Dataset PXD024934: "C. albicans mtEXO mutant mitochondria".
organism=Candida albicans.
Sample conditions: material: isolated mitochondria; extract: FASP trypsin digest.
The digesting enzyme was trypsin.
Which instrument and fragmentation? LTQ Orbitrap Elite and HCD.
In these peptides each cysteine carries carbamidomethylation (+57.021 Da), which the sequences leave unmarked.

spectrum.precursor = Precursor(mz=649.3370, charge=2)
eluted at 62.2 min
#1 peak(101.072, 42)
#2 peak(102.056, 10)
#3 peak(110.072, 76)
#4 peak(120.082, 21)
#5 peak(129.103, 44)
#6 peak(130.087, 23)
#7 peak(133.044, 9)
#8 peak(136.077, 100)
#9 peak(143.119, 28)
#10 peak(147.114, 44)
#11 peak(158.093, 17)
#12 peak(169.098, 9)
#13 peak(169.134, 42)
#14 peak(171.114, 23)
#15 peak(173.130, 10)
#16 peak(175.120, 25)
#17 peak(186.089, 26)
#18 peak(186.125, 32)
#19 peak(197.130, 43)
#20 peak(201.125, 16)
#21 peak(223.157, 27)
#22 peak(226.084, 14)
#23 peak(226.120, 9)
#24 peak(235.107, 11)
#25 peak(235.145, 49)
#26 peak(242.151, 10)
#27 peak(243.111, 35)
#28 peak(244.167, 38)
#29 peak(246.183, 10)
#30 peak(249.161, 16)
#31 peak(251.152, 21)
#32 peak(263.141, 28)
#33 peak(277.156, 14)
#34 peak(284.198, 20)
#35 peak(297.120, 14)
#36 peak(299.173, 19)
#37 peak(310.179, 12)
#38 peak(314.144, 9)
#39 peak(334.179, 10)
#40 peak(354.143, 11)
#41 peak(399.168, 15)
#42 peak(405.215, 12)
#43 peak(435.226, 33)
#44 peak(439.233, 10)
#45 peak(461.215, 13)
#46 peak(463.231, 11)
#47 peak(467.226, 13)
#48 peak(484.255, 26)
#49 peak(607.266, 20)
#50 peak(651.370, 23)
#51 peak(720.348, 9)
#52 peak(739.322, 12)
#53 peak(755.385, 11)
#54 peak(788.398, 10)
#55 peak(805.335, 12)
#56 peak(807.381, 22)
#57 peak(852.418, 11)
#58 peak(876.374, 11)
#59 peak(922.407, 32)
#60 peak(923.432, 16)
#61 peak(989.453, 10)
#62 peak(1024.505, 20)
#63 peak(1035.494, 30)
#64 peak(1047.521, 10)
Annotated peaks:
147.114: y1 +K
246.183: y2 +V
1047.521: y9
251.152: b2 +HL
739.322: b6
129.103: y1-H2O
130.087: y1-NH3
223.157: a2
102.056: imm. E
110.072: imm. H
133.044: imm. C(cam)
First choice: HLCNDVLEAVK
Chance of being right: 0.99
Mods: only the fixed ones | Chemical formula: C55H92N16O18S | Theoretical neutral mass: 1296.6496 Da | Mass error: +7.6 ppm | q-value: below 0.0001 | Organism: Candida albicans | Precursor neutral mass: 1296.659 Da | Order not fixed by the main ion series: H1-L2, C3-V6, L7-A9